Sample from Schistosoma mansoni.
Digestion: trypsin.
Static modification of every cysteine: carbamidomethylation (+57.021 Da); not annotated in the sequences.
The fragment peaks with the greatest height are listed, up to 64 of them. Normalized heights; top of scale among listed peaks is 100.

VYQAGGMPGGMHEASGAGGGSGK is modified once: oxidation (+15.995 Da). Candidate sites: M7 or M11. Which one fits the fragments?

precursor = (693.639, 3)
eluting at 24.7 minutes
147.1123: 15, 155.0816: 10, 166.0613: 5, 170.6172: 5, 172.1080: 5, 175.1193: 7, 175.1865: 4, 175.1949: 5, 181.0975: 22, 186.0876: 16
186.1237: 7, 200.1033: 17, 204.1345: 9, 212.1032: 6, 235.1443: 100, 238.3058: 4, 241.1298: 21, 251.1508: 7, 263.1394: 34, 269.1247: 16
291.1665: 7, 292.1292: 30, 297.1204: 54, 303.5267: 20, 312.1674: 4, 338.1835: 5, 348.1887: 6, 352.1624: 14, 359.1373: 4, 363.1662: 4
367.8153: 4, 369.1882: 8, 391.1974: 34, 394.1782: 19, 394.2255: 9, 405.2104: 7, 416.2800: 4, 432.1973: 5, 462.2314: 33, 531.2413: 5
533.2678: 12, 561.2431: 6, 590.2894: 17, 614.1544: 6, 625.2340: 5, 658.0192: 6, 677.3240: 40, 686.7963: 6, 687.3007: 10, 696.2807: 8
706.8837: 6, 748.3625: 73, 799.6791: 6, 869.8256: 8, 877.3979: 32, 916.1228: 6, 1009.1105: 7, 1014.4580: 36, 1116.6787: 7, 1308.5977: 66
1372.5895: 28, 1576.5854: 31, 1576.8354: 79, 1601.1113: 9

Ion evidence (y16^2 at 686.7963 and y16 at 1372.5895) fits M11, not M7. Modification site M11, peptide VYQAGGMPGGM[Oxidation]HEASGAGGGSGK.

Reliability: near certain
Peaks accounted for: a2 235.1443, y10 748.3625, y16-64 1308.5977, y9 677.3240, y12 1014.4580, b2 263.1394, b3 391.1974, b4 462.2314, y11 877.3979, internal-YQ 292.1292, y16 1372.5895, y8 590.2894, internal-QA 200.1033, internal-AGG 186.0876, y1 147.1123, y7 533.2678, internal-PG 155.0816, y2 204.1345, y5 405.2104, y2-18 186.1237, y3 291.1665, internal-PGG 212.1032, y16^2 686.7963, y4 348.1887, internal-QA-28 172.1080, internal-YQA 363.1662, internal-PGGM[Oxidation] 359.1373